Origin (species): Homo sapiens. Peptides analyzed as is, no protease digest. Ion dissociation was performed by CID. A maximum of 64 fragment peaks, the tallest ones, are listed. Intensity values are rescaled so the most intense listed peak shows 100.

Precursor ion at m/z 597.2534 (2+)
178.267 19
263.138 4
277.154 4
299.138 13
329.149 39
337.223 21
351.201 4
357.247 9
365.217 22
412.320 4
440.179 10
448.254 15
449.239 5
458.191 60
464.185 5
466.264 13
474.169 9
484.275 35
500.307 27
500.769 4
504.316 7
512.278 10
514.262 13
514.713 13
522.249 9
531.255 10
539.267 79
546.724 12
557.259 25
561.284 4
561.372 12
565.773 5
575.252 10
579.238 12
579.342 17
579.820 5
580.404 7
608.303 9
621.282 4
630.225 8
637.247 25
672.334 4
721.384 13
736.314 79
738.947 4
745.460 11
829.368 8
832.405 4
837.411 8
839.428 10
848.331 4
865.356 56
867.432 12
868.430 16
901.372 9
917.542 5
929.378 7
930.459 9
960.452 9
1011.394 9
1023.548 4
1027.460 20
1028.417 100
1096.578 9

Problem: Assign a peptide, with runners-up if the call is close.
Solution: NYTEEVEYF
Match confidence: almost certain

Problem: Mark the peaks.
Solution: {"y2": 329.149, "y3-H2O": 440.179, "y3": 458.191, "y4": 557.259, "b5": 637.247, "b6": 736.314, "b7-NH3": 848.331, "b7": 865.356, "b8-NH3": 1011.394, "b8": 1028.417}